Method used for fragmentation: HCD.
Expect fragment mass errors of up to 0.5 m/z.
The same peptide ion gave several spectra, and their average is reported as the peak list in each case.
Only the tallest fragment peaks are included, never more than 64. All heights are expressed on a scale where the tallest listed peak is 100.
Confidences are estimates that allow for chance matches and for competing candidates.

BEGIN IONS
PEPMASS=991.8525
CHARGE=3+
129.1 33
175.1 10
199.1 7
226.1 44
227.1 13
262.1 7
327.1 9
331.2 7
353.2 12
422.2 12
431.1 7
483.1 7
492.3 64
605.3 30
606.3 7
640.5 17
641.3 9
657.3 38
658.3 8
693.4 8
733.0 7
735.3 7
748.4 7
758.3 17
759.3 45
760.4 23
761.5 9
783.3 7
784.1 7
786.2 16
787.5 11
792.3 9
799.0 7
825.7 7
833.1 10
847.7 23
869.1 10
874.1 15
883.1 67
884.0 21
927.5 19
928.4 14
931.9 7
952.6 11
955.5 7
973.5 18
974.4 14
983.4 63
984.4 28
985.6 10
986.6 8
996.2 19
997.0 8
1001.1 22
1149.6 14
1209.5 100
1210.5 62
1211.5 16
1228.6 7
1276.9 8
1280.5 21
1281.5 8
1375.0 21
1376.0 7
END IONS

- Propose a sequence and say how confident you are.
  1) PKPVPKPQTPPPAETQAPEPQTPEQQR (99%)

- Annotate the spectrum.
    175.1 y1
  226.1 b2
  422.2 b4
  431.1 y3
  492.3 y8 2+
  605.3 y10 2+
  641.3 y11 2+
  657.3 y5
  658.3 y5 M+1
  733.0 b14 2+
  758.3 y6
  783.3 b15 2+
  847.7 b16 2+
  874.1 b17-H2O 2+
  883.1 b17 2+
  952.6 y17 2+
  955.5 b9-H2O
  973.5 b9
  974.4 b9 M+1
  983.4 y8
  984.4 y8 M+1
  996.2 b19 2+
  1001.1 y18 2+
  1149.6 b11-H2O
  1209.5 y10
  1210.5 y10 M+1
  1228.6 y22 2+
  1276.9 y23 2+
  1280.5 y11
  1281.5 y11 M+1
  1375.0 y25 2+

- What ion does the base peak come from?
  m/z 1209.5 is labelled y10, which refers to the last 10 residues (PEPQTPEQQR), charge 1+.

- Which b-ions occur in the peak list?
  b2, b4, b9, b14, b15, b16, b17 and b19.

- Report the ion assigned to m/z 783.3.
  The ion b15 2+ accounts for m/z 783.3: the first 15 residues (PKPVPKPQTPPPAET), charge 2+.